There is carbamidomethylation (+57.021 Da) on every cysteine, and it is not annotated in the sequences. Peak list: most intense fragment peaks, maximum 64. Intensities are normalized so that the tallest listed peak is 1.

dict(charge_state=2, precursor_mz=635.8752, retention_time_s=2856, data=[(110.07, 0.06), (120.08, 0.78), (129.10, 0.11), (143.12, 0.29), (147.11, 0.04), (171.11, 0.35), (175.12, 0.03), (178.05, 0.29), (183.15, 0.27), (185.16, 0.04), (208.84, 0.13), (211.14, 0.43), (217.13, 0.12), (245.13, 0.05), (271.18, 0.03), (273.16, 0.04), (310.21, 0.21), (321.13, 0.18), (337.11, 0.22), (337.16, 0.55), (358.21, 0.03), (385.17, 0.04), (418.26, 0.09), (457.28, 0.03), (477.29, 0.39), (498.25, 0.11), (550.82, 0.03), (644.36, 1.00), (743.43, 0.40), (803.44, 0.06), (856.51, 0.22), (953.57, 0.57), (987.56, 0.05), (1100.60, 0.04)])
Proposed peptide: AVFPIVPESALK
Reliability: almost certain, 99%
Calculated monoisotopic mass: 1269.7333 Da | Precursor mass error: +2.0 ppm | Matched intensity: 76% | Backbone bonds with an ion: 7 of 11 | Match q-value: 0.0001 | Protein match: Phospholipid-binding protein (RAM_17805, A0A9R0NWQ5) | Location: 308-319 | Residues whose order the peaks leave open: A1-V2, P7-E8, S9-L11
Annotation:
mz,ion
147.11,y1
418.26,y4
644.36,y6
743.43,y7
856.51,y8
953.57,y9
477.29,y9^2+
550.82,y10^2+
171.11,b2
129.10,y1-18
143.12,a2
183.15,internal PI-28
211.14,internal PI
217.13,internal FP-28
245.13,internal FP
310.21,internal PIV
358.21,internal FPI
385.17,internal PESA
457.28,internal VFPI
498.25,internal PESAL
120.08,immonium F

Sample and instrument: The specimen is from Amycolatopsis mediterranei S699. Recorded for this sample: material: cells. The digesting enzyme was trypsin. MS used: Q Exactive.